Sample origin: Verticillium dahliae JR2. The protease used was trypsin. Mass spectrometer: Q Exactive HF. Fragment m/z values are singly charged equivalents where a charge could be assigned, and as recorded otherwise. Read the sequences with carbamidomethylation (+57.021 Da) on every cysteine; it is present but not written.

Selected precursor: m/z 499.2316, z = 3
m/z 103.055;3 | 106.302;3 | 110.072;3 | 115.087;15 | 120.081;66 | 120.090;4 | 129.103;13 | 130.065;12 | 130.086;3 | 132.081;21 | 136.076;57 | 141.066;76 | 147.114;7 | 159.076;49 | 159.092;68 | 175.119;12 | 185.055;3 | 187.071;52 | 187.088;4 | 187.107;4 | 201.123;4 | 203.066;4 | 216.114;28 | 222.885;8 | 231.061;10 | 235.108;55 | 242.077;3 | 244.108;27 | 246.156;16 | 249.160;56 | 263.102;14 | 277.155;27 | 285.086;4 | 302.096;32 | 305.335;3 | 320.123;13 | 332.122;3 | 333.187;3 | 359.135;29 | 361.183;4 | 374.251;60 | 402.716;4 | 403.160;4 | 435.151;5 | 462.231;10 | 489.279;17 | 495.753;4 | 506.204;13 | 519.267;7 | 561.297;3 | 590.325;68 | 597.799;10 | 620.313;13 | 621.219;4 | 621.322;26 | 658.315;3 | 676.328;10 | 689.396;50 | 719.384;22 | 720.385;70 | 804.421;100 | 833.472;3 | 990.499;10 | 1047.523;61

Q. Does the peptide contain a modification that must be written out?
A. No.

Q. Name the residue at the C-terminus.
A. Lysine, K.

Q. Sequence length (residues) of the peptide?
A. Peptide length = 13 residues.

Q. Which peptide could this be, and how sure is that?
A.
- ADDFGWDVTDARK - 99%

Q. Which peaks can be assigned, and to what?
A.
120.081: immonium F
129.103: y1-H2O
130.086: y1-NH3
147.114: y1
159.076: a2
159.092: immonium W
187.071: b2
201.123: int VT
203.066: int DD-CO
216.114: int GW-CO
231.061: int DD
235.108: int DF-CO
244.108: int GW
263.102: int DF
302.096: b3
320.123: int DFG
359.135: int GWD
374.251: y3
402.716: y7²⁺
435.151: int DDFG
489.279: y4
495.753: y8²⁺
506.204: int DFGW
590.325: y5
597.799: y10²⁺
689.396: y6
804.421: y7
990.499: y8
1047.523: y9

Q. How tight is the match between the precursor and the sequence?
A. With a calculated m/z of 499.2319, the error comes to -0.6 ppm.

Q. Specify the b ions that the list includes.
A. b2 and b3.

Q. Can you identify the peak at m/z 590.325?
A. At m/z 590.325: y5, corresponding to the last 5 residues (TDARK), charge 1+.